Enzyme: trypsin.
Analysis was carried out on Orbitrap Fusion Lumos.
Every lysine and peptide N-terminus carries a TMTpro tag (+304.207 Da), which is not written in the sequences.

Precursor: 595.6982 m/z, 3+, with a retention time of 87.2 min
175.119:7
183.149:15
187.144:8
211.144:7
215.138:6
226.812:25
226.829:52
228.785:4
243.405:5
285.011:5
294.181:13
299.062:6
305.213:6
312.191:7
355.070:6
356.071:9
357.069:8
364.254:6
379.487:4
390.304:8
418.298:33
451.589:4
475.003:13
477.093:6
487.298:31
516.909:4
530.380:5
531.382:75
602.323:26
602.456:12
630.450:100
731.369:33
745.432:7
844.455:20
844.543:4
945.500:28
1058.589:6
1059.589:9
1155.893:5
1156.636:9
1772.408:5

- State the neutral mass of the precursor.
  1784.073 Da; that is (m/z − 1.00728) times 3.

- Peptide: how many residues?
  13 amino acid residues.

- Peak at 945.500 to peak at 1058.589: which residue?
  The observed gap, 113.089, agrees with the residue mass of leucine or isoleucine (L/I), 113.084.

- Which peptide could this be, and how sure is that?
  1) ILVPLTIEDAQIR (very high, 99%)

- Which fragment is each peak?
  630.450: b3, 531.382: b2, 418.298: b1, 731.369: y6, 487.298: y4, 945.500: y8, 602.323: y5, 844.455: y7, 183.149: int PL-CO, 294.181: int PLT-H2O, 602.456: a3, 187.144: int LT-CO, 390.304: a1, 211.144: int PL, 312.191: int PLT, 175.119: y1, 215.138: int LT, 1058.589: y9, 305.213: tag ion

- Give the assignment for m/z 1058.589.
  m/z 1058.589 is identified as y9, representing the last 9 residues (LTIEDAQIR), charge 1+.